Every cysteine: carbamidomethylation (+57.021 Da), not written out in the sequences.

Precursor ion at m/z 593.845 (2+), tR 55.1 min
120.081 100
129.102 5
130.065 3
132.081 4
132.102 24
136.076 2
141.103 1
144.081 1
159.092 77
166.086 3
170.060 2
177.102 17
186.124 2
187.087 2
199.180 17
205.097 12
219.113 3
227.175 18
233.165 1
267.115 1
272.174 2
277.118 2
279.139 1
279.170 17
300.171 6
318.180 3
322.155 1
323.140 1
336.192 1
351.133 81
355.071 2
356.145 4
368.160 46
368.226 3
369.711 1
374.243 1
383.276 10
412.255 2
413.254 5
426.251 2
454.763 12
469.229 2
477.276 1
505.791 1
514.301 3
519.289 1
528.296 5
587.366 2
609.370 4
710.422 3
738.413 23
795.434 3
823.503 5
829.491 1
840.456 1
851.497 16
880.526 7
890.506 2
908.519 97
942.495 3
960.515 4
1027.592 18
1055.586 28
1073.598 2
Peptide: ILRPEELGFL
Assignment confidence: 99%
Modifications: none | Theoretical neutral mass: 1185.6758 Da | Explained intensity: 62% | Species: Homo sapiens | Order not shown by the fragments: P4-E5
Explained peaks:
| m/z | ion |
|---|---|
| 120.081 | immonium F |
| 908.519 | b_8 |
| 1055.586 | b_9 |
| 132.102 | y_1 |
| 738.413 | b_6 |
| 227.175 | b_2 |
| 1027.592 | a_9 |
| 279.170 | y_2 |
| 177.102 | int GF-CO |
| 199.180 | a_2 |
| 851.497 | b_7 |
| 205.097 | int GF |
| 454.763 | b_8(2+) |
| 383.276 | b_3 |
| 880.526 | a_8 |
| 823.503 | a_7 |
| 528.296 | b_9(2+) |
| 960.515 | y_8 |
| 356.145 | int PEE |
| 609.370 | b_5 |
| 710.422 | a_6 |
| 942.495 | y_8-H2O |
| 318.180 | y_3-H2O |
| 1073.598 | y_9 |
| 890.506 | b_8-H2O |
| 426.251 | b_7(2+) |
| 469.229 | int PEEL |
| 519.289 | b_9-H2O(2+) |
| 336.192 | y_3 |
| 369.711 | b_6(2+) |

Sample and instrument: The sample under study is from Homo sapiens. Conditions of this sample: strain: HEK 293T; extract: chymotrypsin digest. Protease: chymotrypsin. Data were collected with HCD fragmentation on Q Exactive.